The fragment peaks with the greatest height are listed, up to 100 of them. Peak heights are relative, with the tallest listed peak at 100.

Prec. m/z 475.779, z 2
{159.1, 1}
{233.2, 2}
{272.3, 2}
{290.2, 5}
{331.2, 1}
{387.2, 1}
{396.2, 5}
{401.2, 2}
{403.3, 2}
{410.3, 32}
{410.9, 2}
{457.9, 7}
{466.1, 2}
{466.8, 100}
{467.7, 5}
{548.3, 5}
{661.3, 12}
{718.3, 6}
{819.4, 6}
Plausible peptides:
1. [TMT6plex]-GNFIGTL	firm
PTMs: a TMT 6/10/11-plex tag on the N-terminus
Matched intensity: 71%
Backbone bonds with an ion: 5 of 6
Protein match: Ribonuclease TUDOR 1 (PAPYR_394, A0ABQ8UVL2)
Peptide ends: one end was not made by the enzyme
Residues the ladder does not order: G1-N2
Fragment assignments: y2 233.2 | y3 290.2 | b2 401.2 | y4 403.3 | precursor-H2O++ 466.8 | b3 548.3 | b4 661.3 | b5 718.3 | b6 819.4

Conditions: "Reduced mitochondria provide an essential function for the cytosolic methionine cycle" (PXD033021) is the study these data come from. The specimen is from Paratrimastix pyriformis. Digested with trypsin. Fragment spectra were generated by CID and measured on Orbitrap Fusion. Low-resolution MS/MS; allow 0.5 m/z on fragment masses.